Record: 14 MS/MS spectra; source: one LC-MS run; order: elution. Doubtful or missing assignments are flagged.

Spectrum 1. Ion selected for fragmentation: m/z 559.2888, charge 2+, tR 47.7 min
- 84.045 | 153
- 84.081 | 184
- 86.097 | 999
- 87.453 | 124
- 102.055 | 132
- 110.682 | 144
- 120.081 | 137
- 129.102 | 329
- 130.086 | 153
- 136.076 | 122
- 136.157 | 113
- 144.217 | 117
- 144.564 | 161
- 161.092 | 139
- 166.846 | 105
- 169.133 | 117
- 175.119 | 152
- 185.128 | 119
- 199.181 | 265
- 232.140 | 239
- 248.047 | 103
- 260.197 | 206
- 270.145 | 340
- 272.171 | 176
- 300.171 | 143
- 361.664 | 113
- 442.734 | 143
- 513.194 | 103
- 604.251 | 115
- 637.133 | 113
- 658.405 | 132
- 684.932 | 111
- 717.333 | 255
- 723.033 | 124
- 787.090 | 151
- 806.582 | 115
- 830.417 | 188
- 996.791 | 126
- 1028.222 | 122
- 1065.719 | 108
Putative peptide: TSVLIC(+57.02)PDGR
Match confidence: 99%
Peak labels:
- 84.045 | 153 ?
- 84.081 | 184 ?
- 86.097 | 999 imm(L/I)
- 87.453 | 124 ?
- 102.055 | 132 ?
- 110.682 | 144 ?
- 120.081 | 137 ?
- 129.102 | 329 ?
- 130.086 | 153 ?
- 136.076 | 122 ?
- 136.157 | 113 ?
- 144.217 | 117 ?
- 144.564 | 161 ?
- 161.092 | 139 a2
- 166.846 | 105 ?
- 169.133 | 117 ?
- 175.119 | 152 y1
- 185.128 | 119 ?
- 199.181 | 265 ?
- 232.140 | 239 y2
- 248.047 | 103 ?
- 260.197 | 206 ?
- 270.145 | 340 b3-H2O
- 272.171 | 176 ?
- 300.171 | 143 ?
- 361.664 | 113 ?
- 442.734 | 143 ?
- 513.194 | 103 ?
- 604.251 | 115 y5
- 637.133 | 113 ?
- 658.405 | 132 ?
- 684.932 | 111 ?
- 717.333 | 255 y6
- 723.033 | 124 ?
- 787.090 | 151 ?
- 806.582 | 115 ?
- 830.417 | 188 y7
- 996.791 | 126 ?
- 1028.222 | 122 ?
- 1065.719 | 108 ?

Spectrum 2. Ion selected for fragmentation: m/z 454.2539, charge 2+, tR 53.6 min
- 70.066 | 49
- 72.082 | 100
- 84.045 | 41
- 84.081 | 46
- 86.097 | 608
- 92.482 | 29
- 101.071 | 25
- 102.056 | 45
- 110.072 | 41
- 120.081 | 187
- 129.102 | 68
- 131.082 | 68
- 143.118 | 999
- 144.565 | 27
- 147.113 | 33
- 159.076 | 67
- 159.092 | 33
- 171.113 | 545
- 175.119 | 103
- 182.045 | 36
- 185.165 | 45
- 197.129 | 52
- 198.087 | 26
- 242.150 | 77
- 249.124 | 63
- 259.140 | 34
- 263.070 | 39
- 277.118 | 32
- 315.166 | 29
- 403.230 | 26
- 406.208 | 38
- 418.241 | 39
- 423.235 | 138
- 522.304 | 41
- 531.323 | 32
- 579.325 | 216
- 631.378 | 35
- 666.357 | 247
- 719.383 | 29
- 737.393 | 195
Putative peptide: GLASGVFTR
Match confidence: 99%
Peak labels:
- 70.066 | 49 ?
- 72.082 | 100 imm(V)
- 84.045 | 41 ?
- 84.081 | 46 ?
- 86.097 | 608 imm(L/I)
- 92.482 | 29 ?
- 101.071 | 25 ?
- 102.056 | 45 ?
- 110.072 | 41 ?
- 120.081 | 187 imm(F)
- 129.102 | 68 ?
- 131.082 | 68 internal-AS-CO
- 143.118 | 999 a2
- 144.565 | 27 ?
- 147.113 | 33 ?
- 159.076 | 67 internal-AS
- 159.092 | 33 ?
- 171.113 | 545 b2
- 175.119 | 103 y1
- 182.045 | 36 ?
- 185.165 | 45 ?
- 197.129 | 52 ?
- 198.087 | 26 ?
- 242.150 | 77 b3
- 249.124 | 63 internal-FT
- 259.140 | 34 y2-NH3
- 263.070 | 39 ?
- 277.118 | 32 ?
- 315.166 | 29 internal-ASGV
- 403.230 | 26 ?
- 406.208 | 38 y3-NH3
- 418.241 | 39 ?
- 423.235 | 138 y3
- 522.304 | 41 y4
- 531.323 | 32 ?
- 579.325 | 216 y5
- 631.378 | 35 ?
- 666.357 | 247 y6
- 719.383 | 29 y7-H2O
- 737.393 | 195 y7

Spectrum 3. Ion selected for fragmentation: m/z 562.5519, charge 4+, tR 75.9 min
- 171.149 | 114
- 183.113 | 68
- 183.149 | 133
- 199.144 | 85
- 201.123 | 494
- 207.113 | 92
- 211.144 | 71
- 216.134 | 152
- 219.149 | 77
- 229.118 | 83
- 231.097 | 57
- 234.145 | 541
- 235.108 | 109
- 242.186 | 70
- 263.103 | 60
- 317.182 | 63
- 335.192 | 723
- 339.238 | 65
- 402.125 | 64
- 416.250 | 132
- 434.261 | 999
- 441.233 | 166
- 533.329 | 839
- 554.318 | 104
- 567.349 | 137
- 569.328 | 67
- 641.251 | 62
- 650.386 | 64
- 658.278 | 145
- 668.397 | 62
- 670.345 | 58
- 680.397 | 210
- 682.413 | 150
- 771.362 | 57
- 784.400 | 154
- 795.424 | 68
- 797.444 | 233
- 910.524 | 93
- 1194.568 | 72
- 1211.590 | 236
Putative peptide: DIKPITEIKQN(+0.98)GNDFVVTSK
Match confidence: 85%
Could also be: DIKPITEIKQNGN(+0.98)DFVVTSK, 10%
Peak labels, taking the likeliest candidate:
- 171.149 | 114 internal-VV-CO
- 183.113 | 68 ?
- 183.149 | 133 internal-PI-CO
- 199.144 | 85 internal-VV
- 201.123 | 494 a2
- 207.113 | 92 ?
- 211.144 | 71 internal-PI
- 216.134 | 152 y2-H2O
- 219.149 | 77 ?
- 229.118 | 83 b2
- 231.097 | 57 internal-TE
- 234.145 | 541 y2
- 235.108 | 109 internal-DF-CO
- 242.186 | 70 internal-IK
- 263.103 | 60 internal-DF
- 317.182 | 63 y3-H2O
- 335.192 | 723 y3
- 339.238 | 65 internal-IKP
- 402.125 | 64 internal-N(+0.98)GND
- 416.250 | 132 y4-H2O
- 434.261 | 999 y4
- 441.233 | 166 internal-PITE
- 533.329 | 839 y5
- 554.318 | 104 internal-PITEI
- 567.349 | 137 b5
- 569.328 | 67 ?
- 641.251 | 62 ?
- 650.386 | 64 b6-H2O
- 658.278 | 145 ?
- 668.397 | 62 b6
- 670.345 | 58 ?
- 680.397 | 210 y6
- 682.413 | 150 internal-PITEIK
- 771.362 | 57 ?
- 784.400 | 154 b14(2+)
- 795.424 | 68 y7
- 797.444 | 233 b7
- 910.524 | 93 b8
- 1194.568 | 72 ?
- 1211.590 | 236 ?

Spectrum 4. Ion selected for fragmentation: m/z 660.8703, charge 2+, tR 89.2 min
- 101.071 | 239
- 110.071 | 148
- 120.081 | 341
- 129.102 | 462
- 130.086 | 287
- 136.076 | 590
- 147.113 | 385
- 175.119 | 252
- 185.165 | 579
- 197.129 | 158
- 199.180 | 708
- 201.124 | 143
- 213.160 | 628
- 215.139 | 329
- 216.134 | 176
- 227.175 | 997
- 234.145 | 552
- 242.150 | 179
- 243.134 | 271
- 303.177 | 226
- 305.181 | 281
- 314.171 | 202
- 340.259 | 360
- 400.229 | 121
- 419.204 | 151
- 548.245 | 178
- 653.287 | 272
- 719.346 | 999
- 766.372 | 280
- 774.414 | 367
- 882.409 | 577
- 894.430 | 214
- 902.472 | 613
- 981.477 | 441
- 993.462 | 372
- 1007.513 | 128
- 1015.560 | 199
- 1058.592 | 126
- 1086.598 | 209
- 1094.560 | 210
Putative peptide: RFDELLQLASK picked at isotope +1
Match confidence: 99%
Peak labels:
- 101.071 | 239 imm(Q)
- 110.071 | 148 ?
- 120.081 | 341 imm(F)
- 129.102 | 462 y1-H2O
- 130.086 | 287 y1-NH3
- 136.076 | 590 ?
- 147.113 | 385 y1
- 175.119 | 252 ?
- 185.165 | 579 ?
- 197.129 | 158 ?
- 199.180 | 708 ?
- 201.124 | 143 ?
- 213.160 | 628 ?
- 215.139 | 329 ?
- 216.134 | 176 y2-H2O
- 227.175 | 997 ?
- 234.145 | 552 y2
- 242.150 | 179 ?
- 243.134 | 271 ?
- 303.177 | 226 ?
- 305.181 | 281 y3
- 314.171 | 202 ?
- 340.259 | 360 ?
- 400.229 | 121 ?
- 419.204 | 151 b3
- 548.245 | 178 b4
- 653.287 | 272 ?
- 719.346 | 999 ?
- 766.372 | 280 ?
- 774.414 | 367 b6
- 882.409 | 577 ?
- 894.430 | 214 ?
- 902.472 | 613 b7
- 981.477 | 441 ?
- 993.462 | 372 ?
- 1007.513 | 128 ?
- 1015.560 | 199 b8
- 1058.592 | 126 a9
- 1086.598 | 209 b9
- 1094.560 | 210 ?

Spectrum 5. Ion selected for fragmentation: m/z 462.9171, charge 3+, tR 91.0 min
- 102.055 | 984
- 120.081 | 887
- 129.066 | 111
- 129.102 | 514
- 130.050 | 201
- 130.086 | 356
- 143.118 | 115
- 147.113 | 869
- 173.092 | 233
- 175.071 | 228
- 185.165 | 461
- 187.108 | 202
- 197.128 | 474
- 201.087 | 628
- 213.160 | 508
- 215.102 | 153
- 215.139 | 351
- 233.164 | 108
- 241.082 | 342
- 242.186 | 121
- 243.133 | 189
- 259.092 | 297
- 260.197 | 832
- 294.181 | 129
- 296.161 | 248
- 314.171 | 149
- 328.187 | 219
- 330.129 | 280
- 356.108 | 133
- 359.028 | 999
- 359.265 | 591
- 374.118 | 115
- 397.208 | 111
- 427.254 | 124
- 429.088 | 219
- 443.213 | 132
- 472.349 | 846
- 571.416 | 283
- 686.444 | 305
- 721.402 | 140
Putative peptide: EIAEEEDVLVLK
Match confidence: 99%
Peak labels:
- 102.055 | 984 a1
- 120.081 | 887 ?
- 129.066 | 111 ?
- 129.102 | 514 y1-H2O
- 130.050 | 201 ?
- 130.086 | 356 y1-NH3
- 143.118 | 115 ?
- 147.113 | 869 y1
- 173.092 | 233 internal-AE-CO
- 175.071 | 228 ?
- 185.165 | 461 internal-VL-CO
- 187.108 | 202 internal-DV-CO
- 197.128 | 474 ?
- 201.087 | 628 internal-AE
- 213.160 | 508 internal-VL
- 215.102 | 153 internal-DV
- 215.139 | 351 a2
- 233.164 | 108 ?
- 241.082 | 342 internal-EE-H2O
- 242.186 | 121 y2-H2O
- 243.133 | 189 b2
- 259.092 | 297 internal-EE
- 260.197 | 832 y2
- 294.181 | 129 ?
- 296.161 | 248 b3-H2O
- 314.171 | 149 b3
- 328.187 | 219 internal-DVL
- 330.129 | 280 internal-AEE
- 356.108 | 133 internal-EED-H2O
- 359.028 | 999 ?
- 359.265 | 591 y3
- 374.118 | 115 internal-EED
- 397.208 | 111 ?
- 427.254 | 124 internal-DVLV
- 429.088 | 219 ?
- 443.213 | 132 b4
- 472.349 | 846 y4
- 571.416 | 283 y5
- 686.444 | 305 y6
- 721.402 | 140 ?

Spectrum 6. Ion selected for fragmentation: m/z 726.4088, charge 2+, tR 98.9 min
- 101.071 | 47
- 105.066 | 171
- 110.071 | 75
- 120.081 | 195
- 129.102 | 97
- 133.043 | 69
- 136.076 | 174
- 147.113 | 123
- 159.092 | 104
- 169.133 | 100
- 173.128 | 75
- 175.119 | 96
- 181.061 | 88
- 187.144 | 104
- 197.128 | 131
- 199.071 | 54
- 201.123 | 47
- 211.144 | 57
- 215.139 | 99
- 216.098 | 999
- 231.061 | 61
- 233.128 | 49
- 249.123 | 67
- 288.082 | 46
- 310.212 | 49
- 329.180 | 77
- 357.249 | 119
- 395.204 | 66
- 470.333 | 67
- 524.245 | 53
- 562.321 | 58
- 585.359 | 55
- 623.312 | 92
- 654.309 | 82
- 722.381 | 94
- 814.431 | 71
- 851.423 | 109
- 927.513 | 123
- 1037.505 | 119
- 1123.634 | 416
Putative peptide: SQIPVINDDLPLK
Match confidence: 99%
Peak labels:
- 101.071 | 47 imm(Q)
- 105.066 | 171 ?
- 110.071 | 75 ?
- 120.081 | 195 ?
- 129.102 | 97 y1-H2O
- 133.043 | 69 ?
- 136.076 | 174 ?
- 147.113 | 123 y1
- 159.092 | 104 ?
- 169.133 | 100 internal-PV-CO
- 173.128 | 75 ?
- 175.119 | 96 ?
- 181.061 | 88 ?
- 187.144 | 104 ?
- 197.128 | 131 internal-PV
- 199.071 | 54 b2-NH3
- 201.123 | 47 ?
- 211.144 | 57 internal-IP
- 215.139 | 99 ?
- 216.098 | 999 b2
- 231.061 | 61 internal-DD
- 233.128 | 49 ?
- 249.123 | 67 ?
- 288.082 | 46 ?
- 310.212 | 49 internal-IPV
- 329.180 | 77 b3
- 357.249 | 119 y3
- 395.204 | 66 ?
- 470.333 | 67 y4
- 524.245 | 53 ?
- 562.321 | 58 y10(2+)
- 585.359 | 55 y5
- 623.312 | 92 ?
- 654.309 | 82 internal-PVINDD
- 722.381 | 94 ?
- 814.431 | 71 y7
- 851.423 | 109 ?
- 927.513 | 123 y8
- 1037.505 | 119 ?
- 1123.634 | 416 y10

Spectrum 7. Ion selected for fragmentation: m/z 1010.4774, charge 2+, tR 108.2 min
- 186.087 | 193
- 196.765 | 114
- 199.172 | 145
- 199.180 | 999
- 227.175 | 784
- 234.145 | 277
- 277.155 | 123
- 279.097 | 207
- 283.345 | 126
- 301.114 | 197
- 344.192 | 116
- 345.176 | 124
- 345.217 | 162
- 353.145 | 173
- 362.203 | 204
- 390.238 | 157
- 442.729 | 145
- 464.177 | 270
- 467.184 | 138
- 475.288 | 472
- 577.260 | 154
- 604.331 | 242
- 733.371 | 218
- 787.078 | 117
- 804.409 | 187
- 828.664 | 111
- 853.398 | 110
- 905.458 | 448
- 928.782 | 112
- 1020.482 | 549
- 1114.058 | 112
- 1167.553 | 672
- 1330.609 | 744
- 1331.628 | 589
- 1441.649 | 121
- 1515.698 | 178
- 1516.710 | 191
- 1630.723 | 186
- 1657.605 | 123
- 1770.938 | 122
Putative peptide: LLYN(+0.98)GQYFDTAEELQSK
Match confidence: 99%
Peak labels:
- 186.087 | 193 internal-GQ
- 196.765 | 114 ?
- 199.172 | 145 ?
- 199.180 | 999 a2
- 227.175 | 784 b2
- 234.145 | 277 y2
- 277.155 | 123 internal-LY
- 279.097 | 207 internal-YN(+0.98)
- 283.345 | 126 ?
- 301.114 | 197 internal-N(+0.98)GQ
- 344.192 | 116 y3-H2O
- 345.176 | 124 y3-NH3
- 345.217 | 162 ?
- 353.145 | 173 ?
- 362.203 | 204 y3
- 390.238 | 157 b3
- 442.729 | 145 ?
- 464.177 | 270 internal-YN(+0.98)GQ
- 467.184 | 138 ?
- 475.288 | 472 y4
- 577.260 | 154 ?
- 604.331 | 242 y5
- 733.371 | 218 y6
- 787.078 | 117 ?
- 804.409 | 187 y7
- 828.664 | 111 ?
- 853.398 | 110 ?
- 905.458 | 448 y8
- 928.782 | 112 ?
- 1020.482 | 549 y9
- 1114.058 | 112 ?
- 1167.553 | 672 y10
- 1330.609 | 744 y11
- 1331.628 | 589 ?
- 1441.649 | 121 y12-NH3
- 1515.698 | 178 y13
- 1516.710 | 191 y13 13C
- 1630.723 | 186 y14
- 1657.605 | 123 ?
- 1770.938 | 122 ?

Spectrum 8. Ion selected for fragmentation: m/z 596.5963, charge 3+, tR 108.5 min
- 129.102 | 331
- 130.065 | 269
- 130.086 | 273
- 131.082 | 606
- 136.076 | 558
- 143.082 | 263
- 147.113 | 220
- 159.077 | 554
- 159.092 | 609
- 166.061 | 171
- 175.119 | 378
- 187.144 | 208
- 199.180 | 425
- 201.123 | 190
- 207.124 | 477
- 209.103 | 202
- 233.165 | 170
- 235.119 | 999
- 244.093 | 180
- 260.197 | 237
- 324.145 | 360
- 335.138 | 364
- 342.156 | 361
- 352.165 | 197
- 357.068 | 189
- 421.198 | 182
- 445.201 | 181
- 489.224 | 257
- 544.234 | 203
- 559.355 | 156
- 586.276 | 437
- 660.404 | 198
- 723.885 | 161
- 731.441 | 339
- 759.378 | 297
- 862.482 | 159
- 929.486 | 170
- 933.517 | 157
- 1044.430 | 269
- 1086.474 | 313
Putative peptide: ASMGFHAGWEQPHWF
Match confidence: 90%
Peak labels:
- 129.102 | 331 ?
- 130.065 | 269 ?
- 130.086 | 273 ?
- 131.082 | 606 a2
- 136.076 | 558 ?
- 143.082 | 263 ?
- 147.113 | 220 ?
- 159.077 | 554 b2
- 159.092 | 609 imm(W)
- 166.061 | 171 ?
- 175.119 | 378 ?
- 187.144 | 208 ?
- 199.180 | 425 ?
- 201.123 | 190 ?
- 207.124 | 477 ?
- 209.103 | 202 ?
- 233.165 | 170 ?
- 235.119 | 999 ?
- 244.093 | 180 ?
- 260.197 | 237 ?
- 324.145 | 360 ?
- 335.138 | 364 ?
- 342.156 | 361 internal-GFH
- 352.165 | 197 y2
- 357.068 | 189 ?
- 421.198 | 182 internal-PHW
- 445.201 | 181 ?
- 489.224 | 257 y3
- 544.234 | 203 ?
- 559.355 | 156 ?
- 586.276 | 437 y4
- 660.404 | 198 ?
- 723.885 | 161 ?
- 731.441 | 339 ?
- 759.378 | 297 ?
- 862.482 | 159 ?
- 929.486 | 170 ?
- 933.517 | 157 ?
- 1044.430 | 269 ?
- 1086.474 | 313 y8

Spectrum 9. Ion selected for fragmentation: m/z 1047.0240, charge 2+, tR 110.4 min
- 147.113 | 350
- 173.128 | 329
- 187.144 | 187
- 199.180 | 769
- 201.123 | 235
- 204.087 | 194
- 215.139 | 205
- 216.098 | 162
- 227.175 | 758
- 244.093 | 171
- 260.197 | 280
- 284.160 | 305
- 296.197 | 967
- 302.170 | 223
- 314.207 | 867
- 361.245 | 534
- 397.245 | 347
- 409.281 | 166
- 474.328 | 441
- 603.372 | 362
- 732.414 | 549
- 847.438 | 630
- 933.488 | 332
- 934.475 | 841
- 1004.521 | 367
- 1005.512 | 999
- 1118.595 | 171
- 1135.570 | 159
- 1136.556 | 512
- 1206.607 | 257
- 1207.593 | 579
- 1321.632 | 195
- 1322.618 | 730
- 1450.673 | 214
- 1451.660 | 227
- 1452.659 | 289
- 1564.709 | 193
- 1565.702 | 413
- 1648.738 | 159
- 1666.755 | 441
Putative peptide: LLSLTNEDAMASN(+0.98)EELTIK
Match confidence: 95%
Peak labels:
- 147.113 | 350 y1
- 173.128 | 329 internal-LS-CO
- 187.144 | 187 internal-LT-CO
- 199.180 | 769 a2
- 201.123 | 235 internal-LS
- 204.087 | 194 ?
- 215.139 | 205 internal-LT
- 216.098 | 162 internal-TN
- 227.175 | 758 b2
- 244.093 | 171 internal-NE
- 260.197 | 280 y2
- 284.160 | 305 internal-SLT-H2O
- 296.197 | 967 b3-H2O
- 302.170 | 223 internal-SLT
- 314.207 | 867 b3
- 361.245 | 534 y3
- 397.245 | 347 ?
- 409.281 | 166 b4-H2O
- 474.328 | 441 y4
- 603.372 | 362 y5
- 732.414 | 549 y6
- 847.438 | 630 y7
- 933.488 | 332 ?
- 934.475 | 841 y8
- 1004.521 | 367 ?
- 1005.512 | 999 y9
- 1118.595 | 171 ?
- 1135.570 | 159 ?
- 1136.556 | 512 y10
- 1206.607 | 257 ?
- 1207.593 | 579 y11
- 1321.632 | 195 ?
- 1322.618 | 730 y12
- 1450.673 | 214 ?
- 1451.660 | 227 y13
- 1452.659 | 289 y13 13C
- 1564.709 | 193 ?
- 1565.702 | 413 y14
- 1648.738 | 159 y15-H2O
- 1666.755 | 441 y15

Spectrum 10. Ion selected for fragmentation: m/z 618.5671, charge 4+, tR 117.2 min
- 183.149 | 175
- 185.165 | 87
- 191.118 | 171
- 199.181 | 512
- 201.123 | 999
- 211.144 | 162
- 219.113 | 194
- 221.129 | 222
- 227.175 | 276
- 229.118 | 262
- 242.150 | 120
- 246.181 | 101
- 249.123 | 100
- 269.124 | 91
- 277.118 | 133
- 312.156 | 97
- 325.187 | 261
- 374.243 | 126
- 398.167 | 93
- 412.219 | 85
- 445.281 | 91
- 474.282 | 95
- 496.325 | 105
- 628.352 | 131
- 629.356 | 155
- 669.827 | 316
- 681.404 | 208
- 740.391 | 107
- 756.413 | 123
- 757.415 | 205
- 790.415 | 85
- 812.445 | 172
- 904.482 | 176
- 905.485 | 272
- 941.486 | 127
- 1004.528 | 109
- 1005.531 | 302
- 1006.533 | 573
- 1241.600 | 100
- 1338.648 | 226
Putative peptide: IIFAFESPLNPGNEEMGQHLVK picked at isotope +1
Match confidence: 99%
Peak labels:
- 183.149 | 175 ?
- 185.165 | 87 ?
- 191.118 | 171 ?
- 199.181 | 512 a2
- 201.123 | 999 ?
- 211.144 | 162 ?
- 219.113 | 194 ?
- 221.129 | 222 ?
- 227.175 | 276 b2
- 229.118 | 262 ?
- 242.150 | 120 ?
- 246.181 | 101 y2
- 249.123 | 100 ?
- 269.124 | 91 internal-NPG
- 277.118 | 133 ?
- 312.156 | 97 ?
- 325.187 | 261 internal-PLN
- 374.243 | 126 b3
- 398.167 | 93 internal-PGNE
- 412.219 | 85 internal-SPLN
- 445.281 | 91 b4
- 474.282 | 95 ?
- 496.325 | 105 y4
- 628.352 | 131 ?
- 629.356 | 155 ?
- 669.827 | 316 y12(2+)
- 681.404 | 208 y6
- 740.391 | 107 ?
- 756.413 | 123 ?
- 757.415 | 205 ?
- 790.415 | 85 b7-H2O
- 812.445 | 172 y7
- 904.482 | 176 ?
- 905.485 | 272 b8
- 941.486 | 127 y8
- 1004.528 | 109 ?
- 1005.531 | 302 ?
- 1006.533 | 573 ?
- 1241.600 | 100 y11
- 1338.648 | 226 y12

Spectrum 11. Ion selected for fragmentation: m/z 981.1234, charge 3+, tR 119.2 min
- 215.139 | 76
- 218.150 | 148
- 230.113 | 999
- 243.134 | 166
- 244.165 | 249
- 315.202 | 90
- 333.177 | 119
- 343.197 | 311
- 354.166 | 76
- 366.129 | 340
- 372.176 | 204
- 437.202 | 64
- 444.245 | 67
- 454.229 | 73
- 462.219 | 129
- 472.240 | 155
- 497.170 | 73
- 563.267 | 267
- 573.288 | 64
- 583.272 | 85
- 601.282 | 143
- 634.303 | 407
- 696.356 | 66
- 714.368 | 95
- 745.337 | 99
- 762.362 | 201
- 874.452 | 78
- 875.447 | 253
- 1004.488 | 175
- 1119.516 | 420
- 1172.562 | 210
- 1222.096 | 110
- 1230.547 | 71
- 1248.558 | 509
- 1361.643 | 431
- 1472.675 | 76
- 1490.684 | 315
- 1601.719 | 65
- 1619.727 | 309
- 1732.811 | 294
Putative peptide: SDYMVGSYGPRPSEYDFLTTVEEAPK picked at isotope +3
Match confidence: 90%
Peak labels:
- 215.139 | 76 ?
- 218.150 | 148 ?
- 230.113 | 999 ?
- 243.134 | 166 ?
- 244.165 | 249 y2
- 315.202 | 90 y3
- 333.177 | 119 ?
- 343.197 | 311 ?
- 354.166 | 76 ?
- 366.129 | 340 b3
- 372.176 | 204 ?
- 437.202 | 64 ?
- 444.245 | 67 y4
- 454.229 | 73 ?
- 462.219 | 129 ?
- 472.240 | 155 ?
- 497.170 | 73 b4
- 563.267 | 267 ?
- 573.288 | 64 y5
- 583.272 | 85 ?
- 601.282 | 143 ?
- 634.303 | 407 ?
- 696.356 | 66 ?
- 714.368 | 95 ?
- 745.337 | 99 ?
- 762.362 | 201 y13-H2O(2+)
- 874.452 | 78 y8
- 875.447 | 253 ?
- 1004.488 | 175 ?
- 1119.516 | 420 ?
- 1172.562 | 210 ?
- 1222.096 | 110 ?
- 1230.547 | 71 ?
- 1248.558 | 509 ?
- 1361.643 | 431 ?
- 1472.675 | 76 ?
- 1490.684 | 315 ?
- 1601.719 | 65 ?
- 1619.727 | 309 ?
- 1732.811 | 294 ?

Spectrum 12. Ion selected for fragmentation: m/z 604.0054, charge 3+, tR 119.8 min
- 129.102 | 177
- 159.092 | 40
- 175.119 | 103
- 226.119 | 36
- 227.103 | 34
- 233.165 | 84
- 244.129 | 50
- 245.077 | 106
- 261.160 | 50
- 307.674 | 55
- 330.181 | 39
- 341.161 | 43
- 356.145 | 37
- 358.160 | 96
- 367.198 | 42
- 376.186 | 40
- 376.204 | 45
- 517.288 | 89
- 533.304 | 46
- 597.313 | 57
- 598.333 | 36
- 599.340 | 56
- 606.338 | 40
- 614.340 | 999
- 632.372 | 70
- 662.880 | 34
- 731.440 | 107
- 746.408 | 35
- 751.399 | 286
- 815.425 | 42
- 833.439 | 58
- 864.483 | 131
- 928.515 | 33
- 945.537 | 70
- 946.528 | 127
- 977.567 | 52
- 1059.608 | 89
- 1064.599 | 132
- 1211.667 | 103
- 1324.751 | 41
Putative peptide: no peptide assigned

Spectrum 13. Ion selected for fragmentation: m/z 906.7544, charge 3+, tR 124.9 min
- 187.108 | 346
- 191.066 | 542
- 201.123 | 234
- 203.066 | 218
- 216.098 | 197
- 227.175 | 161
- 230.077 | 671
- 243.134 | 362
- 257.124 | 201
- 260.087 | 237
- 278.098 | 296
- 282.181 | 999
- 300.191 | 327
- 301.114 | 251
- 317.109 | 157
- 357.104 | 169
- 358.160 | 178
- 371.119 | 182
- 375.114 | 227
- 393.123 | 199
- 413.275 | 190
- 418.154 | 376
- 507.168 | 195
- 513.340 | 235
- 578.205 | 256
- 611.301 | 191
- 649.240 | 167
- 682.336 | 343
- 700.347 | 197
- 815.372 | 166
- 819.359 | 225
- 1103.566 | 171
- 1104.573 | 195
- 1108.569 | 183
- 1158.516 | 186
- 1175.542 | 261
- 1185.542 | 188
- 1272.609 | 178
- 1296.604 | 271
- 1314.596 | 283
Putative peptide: VSILEDAALDSFHSQISQQAANDSGD
Match confidence: 90%
Peak labels:
- 187.108 | 346 b2
- 191.066 | 542 y2
- 201.123 | 234 ?
- 203.066 | 218 ?
- 216.098 | 197 ?
- 227.175 | 161 ?
- 230.077 | 671 ?
- 243.134 | 362 ?
- 257.124 | 201 internal-AAN
- 260.087 | 237 y3-H2O
- 278.098 | 296 y3
- 282.181 | 999 b3-H2O
- 300.191 | 327 b3
- 301.114 | 251 internal-AND
- 317.109 | 157 internal-NDS
- 357.104 | 169 ?
- 358.160 | 178 internal-LED
- 371.119 | 182 ?
- 375.114 | 227 y4-H2O
- 393.123 | 199 y4
- 413.275 | 190 b4
- 418.154 | 376 ?
- 507.168 | 195 y5
- 513.340 | 235 ?
- 578.205 | 256 y6
- 611.301 | 191 ?
- 649.240 | 167 y7
- 682.336 | 343 ?
- 700.347 | 197 ?
- 815.372 | 166 ?
- 819.359 | 225 ?
- 1103.566 | 171 ?
- 1104.573 | 195 ?
- 1108.569 | 183 ?
- 1158.516 | 186 ?
- 1175.542 | 261 ?
- 1185.542 | 188 ?
- 1272.609 | 178 ?
- 1296.604 | 271 ?
- 1314.596 | 283 ?

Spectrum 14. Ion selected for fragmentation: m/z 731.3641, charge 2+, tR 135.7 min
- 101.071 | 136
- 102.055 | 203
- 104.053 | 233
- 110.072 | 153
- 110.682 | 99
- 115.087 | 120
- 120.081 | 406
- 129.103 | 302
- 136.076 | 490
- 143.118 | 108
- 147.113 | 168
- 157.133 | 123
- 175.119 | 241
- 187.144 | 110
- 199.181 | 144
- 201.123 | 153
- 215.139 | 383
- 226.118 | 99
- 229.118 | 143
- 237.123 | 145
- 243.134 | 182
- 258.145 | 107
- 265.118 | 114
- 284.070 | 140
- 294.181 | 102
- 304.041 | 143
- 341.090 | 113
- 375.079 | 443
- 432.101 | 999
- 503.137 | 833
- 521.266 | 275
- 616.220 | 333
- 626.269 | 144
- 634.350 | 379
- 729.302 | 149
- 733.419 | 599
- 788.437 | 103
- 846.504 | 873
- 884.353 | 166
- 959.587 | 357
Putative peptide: C(+39.99)C(+57.02)AGAIIVLTTSGR
Match confidence: 90%
Peak labels:
- 101.071 | 136 ?
- 102.055 | 203 ?
- 104.053 | 233 ?
- 110.072 | 153 ?
- 110.682 | 99 ?
- 115.087 | 120 ?
- 120.081 | 406 ?
- 129.103 | 302 ?
- 136.076 | 490 ?
- 143.118 | 108 ?
- 147.113 | 168 ?
- 157.133 | 123 ?
- 175.119 | 241 y1
- 187.144 | 110 internal-LT-CO
- 199.181 | 144 ?
- 201.123 | 153 ?
- 215.139 | 383 internal-LT
- 226.118 | 99 ?
- 229.118 | 143 ?
- 237.123 | 145 ?
- 243.134 | 182 ?
- 258.145 | 107 ?
- 265.118 | 114 ?
- 284.070 | 140 ?
- 294.181 | 102 ?
- 304.041 | 143 b2
- 341.090 | 113 ?
- 375.079 | 443 b3
- 432.101 | 999 b4
- 503.137 | 833 b5
- 521.266 | 275 y5
- 616.220 | 333 b6
- 626.269 | 144 ?
- 634.350 | 379 y6
- 729.302 | 149 b7
- 733.419 | 599 y7
- 788.437 | 103 ?
- 846.504 | 873 y8
- 884.353 | 166 ?
- 959.587 | 357 y9

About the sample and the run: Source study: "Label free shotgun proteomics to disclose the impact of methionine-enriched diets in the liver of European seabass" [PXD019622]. Sample source (organism): Dicentrarchus labrax. Recorded for this sample: material: liver; time: 85 days of feeding. Cleavage enzyme: trypsin. MS/MS acquired on Q Exactive.